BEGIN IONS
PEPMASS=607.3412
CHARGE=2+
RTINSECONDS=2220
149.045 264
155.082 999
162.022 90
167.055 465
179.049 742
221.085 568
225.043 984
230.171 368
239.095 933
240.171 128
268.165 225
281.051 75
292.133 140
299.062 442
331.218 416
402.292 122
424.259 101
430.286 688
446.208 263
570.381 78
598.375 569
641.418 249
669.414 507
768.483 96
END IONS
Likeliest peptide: [TMT6plex]-TVPAAVPGIC[Carbamidomethyl], secure, 99%
PTMs: a TMT 6/10/11-plex tag on the N-terminus and carbamidomethylation on C10; Chemical formula: C51[13C]4H93N12[15N]O15S; Precursor error: -5.0 ppm; Intensity explained: 47%; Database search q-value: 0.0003; Peptide ends: one end was not made by the enzyme
Annotated peaks:
ion	m/z
y1	179.049
y2	292.133
y4	446.208
b1	331.218
b2	430.286
b4	598.375
b5	669.414
b6	768.483
a2	402.292
a4	570.381
a5	641.418
int VPA	268.165
tag ion	230.171

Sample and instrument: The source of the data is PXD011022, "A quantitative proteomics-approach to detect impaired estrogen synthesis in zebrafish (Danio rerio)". Origin (species): Danio rerio. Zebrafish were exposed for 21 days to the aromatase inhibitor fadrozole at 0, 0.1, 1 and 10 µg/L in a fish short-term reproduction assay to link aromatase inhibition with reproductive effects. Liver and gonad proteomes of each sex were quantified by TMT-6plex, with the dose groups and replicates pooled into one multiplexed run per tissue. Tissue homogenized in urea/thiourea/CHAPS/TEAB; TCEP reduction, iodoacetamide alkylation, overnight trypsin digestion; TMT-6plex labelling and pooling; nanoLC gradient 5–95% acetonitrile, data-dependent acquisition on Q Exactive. Proteolytic enzyme: trypsin. These spectra were measured on Q Exactive.